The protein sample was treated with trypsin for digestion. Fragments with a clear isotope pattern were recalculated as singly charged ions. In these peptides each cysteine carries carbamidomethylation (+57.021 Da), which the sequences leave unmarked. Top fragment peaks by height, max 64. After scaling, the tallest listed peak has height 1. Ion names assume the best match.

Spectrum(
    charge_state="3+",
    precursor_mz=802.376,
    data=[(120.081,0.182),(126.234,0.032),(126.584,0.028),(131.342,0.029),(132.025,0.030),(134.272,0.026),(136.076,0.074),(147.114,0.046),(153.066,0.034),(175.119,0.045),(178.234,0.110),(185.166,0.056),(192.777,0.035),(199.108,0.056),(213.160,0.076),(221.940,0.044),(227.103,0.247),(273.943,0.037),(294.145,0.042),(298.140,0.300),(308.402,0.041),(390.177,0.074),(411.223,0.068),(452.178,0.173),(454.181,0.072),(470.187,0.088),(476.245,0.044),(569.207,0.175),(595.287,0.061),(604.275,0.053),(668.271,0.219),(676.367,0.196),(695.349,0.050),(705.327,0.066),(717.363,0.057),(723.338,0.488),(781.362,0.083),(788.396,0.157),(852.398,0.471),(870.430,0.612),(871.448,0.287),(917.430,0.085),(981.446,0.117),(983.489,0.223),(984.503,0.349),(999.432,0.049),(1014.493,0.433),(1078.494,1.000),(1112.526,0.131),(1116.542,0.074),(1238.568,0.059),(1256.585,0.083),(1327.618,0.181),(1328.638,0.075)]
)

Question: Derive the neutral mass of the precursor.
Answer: 2404.106 Da, which is the difference m/z − 1.00728 multiplied by 3.

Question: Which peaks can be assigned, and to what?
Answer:
y1	147.114
y2	294.145
y3	454.181
y4	569.207
y5	668.271
y6	781.362
y7	852.398
y8	981.446
y9	1078.494
b6	595.287
b6^2	298.140
b7	723.338
b9	983.489
b10	1112.526
b12	1256.585
b13	1327.618
y3-CH4SO	390.177
y5-CH4SO	604.275
y6-CH4SO	717.363
y7-CH4SO	788.396
y9-CH4SO	1014.493
b7-H2O	705.327
b12-H2O	1238.568
a7	695.349
int IV-CO	185.166
int PE-CO	199.108
int IV	213.160
int PE	227.103
int PEAI	411.223
imm F	120.081

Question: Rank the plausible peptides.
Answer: ESAHGLQFIESGAPEAIVDCM[+15.9949]K - confident, 99%